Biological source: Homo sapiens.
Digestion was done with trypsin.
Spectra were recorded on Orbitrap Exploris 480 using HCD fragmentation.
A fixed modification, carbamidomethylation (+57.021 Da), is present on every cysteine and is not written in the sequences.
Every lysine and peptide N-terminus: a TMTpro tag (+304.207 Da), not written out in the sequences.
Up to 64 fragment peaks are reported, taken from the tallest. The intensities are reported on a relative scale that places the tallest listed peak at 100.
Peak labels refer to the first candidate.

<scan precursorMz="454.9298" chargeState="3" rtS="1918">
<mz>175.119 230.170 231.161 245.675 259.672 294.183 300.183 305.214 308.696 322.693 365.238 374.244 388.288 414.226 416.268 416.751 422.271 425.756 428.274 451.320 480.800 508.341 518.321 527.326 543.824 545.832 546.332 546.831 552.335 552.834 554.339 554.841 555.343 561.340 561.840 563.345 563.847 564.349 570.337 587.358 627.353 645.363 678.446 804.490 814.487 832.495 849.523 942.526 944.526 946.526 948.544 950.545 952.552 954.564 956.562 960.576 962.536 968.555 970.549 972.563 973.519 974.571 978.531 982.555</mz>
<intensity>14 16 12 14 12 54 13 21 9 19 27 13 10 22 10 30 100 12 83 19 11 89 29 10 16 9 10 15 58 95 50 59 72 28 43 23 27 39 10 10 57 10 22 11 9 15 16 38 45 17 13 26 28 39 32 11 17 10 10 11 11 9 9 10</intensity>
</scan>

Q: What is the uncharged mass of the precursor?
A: It is 1361.768 Da, since (m/z − 1.00728) × 3 gives that value.

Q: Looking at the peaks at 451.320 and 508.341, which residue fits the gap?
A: The gap amounts to 57.021; the matching residue is glycine (G) at residue mass 57.021.

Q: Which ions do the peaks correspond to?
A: 451.32 -> y1 +K, 508.34 -> y2 +G, 678.45 -> y4 +GL, 231.16 -> b1^2+ +R, 259.67 -> b2^2+ +G, 804.49 -> y6-H3PO4, 587.36 -> b3-H3PO4, 294.18 -> b3-H3PO4^2+, 322.69 -> b4-H3PO4^2+, 814.49 -> b6-H3PO4, 422.27 -> precursor-H3PO4^3+, 305.21 -> cleaved tag

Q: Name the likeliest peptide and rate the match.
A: RGS[+79.9663]GLGK
Estimated probability: 0.99
Close rivals: none in contention

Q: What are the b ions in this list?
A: b1 and b2.